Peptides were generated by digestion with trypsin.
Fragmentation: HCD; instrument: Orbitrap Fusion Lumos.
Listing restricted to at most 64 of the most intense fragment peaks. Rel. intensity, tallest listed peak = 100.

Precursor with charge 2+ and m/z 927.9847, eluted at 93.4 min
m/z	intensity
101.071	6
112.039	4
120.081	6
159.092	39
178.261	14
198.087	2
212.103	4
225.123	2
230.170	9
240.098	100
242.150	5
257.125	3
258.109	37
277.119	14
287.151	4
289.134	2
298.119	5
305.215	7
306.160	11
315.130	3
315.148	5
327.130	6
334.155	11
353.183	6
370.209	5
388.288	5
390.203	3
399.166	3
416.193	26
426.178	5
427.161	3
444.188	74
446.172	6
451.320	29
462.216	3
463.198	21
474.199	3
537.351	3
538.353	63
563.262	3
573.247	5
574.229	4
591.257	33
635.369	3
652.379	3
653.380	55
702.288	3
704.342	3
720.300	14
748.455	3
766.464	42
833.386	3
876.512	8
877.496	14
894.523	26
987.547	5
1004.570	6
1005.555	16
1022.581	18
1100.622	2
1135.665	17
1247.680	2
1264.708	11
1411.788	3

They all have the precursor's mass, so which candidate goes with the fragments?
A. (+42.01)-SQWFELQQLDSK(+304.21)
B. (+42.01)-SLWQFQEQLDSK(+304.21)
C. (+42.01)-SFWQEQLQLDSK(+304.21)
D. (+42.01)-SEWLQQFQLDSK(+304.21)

Answer A: (+42.01)-SQWFELQQLDSK(+304.21).

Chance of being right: 0.99
Marked peaks:
- 451.320: y1
- 538.353: y2
- 653.380: y3
- 766.464: y4
- 894.523: y5
- 1022.581: y6
- 1135.665: y7
- 1264.708: y8
- 1411.788: y9
- 258.109: b2
- 444.188: b3
- 591.257: b4
- 720.300: b5
- 833.386: b6
- 635.369: y3-H2O
- 748.455: y4-H2O
- 876.512: y5-H2O
- 877.496: y5-NH3
- 1004.570: y6-H2O
- 1005.555: y6-NH3
- 1247.680: y8-NH3
- 240.098: b2-H2O
- 426.178: b3-H2O
- 427.161: b3-NH3
- 573.247: b4-H2O
- 574.229: b4-NH3
- 702.288: b5-H2O
- 416.193: a3
- 563.262: a4
- 242.150: internal LQ
- 257.125: internal QQ
- 277.119: internal FE
- 287.151: internal QW-CO
- 306.160: internal WF-CO
- 315.148: internal QW
- 334.155: internal WF
- 370.209: internal LQQ
- 390.203: internal FEL
- 462.216: internal QWF
- 463.198: internal WFE
- 101.071: imm Q
- 120.081: imm F
- 159.092: imm W
- 305.215: cleaved tag